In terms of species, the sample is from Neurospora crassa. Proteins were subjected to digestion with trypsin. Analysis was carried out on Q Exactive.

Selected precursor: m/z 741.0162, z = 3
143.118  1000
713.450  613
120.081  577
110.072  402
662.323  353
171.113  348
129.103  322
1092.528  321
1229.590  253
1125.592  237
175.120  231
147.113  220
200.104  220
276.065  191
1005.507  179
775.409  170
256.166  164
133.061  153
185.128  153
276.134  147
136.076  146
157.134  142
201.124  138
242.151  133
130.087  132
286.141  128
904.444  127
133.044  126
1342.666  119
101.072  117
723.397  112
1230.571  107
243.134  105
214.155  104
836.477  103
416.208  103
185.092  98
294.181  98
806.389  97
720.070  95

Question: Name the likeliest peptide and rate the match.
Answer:
  AVDC[+57.0215]FQSALHSTELGTSNQR, confident, 99%

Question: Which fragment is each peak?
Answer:
| m/z | ion |
|---|---|
| 143.118 | a_2 |
| 120.081 | F immonium |
| 110.072 | H immonium |
| 662.323 | y_6 |
| 171.113 | b_2 |
| 1092.528 | y_10 |
| 1229.590 | y_11 |
| 175.120 | y_1 |
| 276.065 | int(DC[+57.0215]) |
| 1005.507 | y_9 |
| 775.409 | y_7 |
| 185.128 | int(AL) |
| 276.134 | int(FQ) |
| 157.134 | int(AL-28) |
| 286.141 | b_3 |
| 904.444 | y_8 |
| 133.044 | C(cam) immonium |
| 1342.666 | y_12 |
| 101.072 | Q immonium |
| 243.134 | int(EL) |
| 806.389 | y_15-17^2+ |

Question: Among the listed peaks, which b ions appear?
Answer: b2 and b3.

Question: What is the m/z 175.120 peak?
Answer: The peak at m/z 175.120 comes from y_1, that is, the last residue (R), charge 1+.

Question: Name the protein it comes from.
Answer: Peroxisomal targeting signal receptor (pex5, Q7SH09), residues 477 to 496.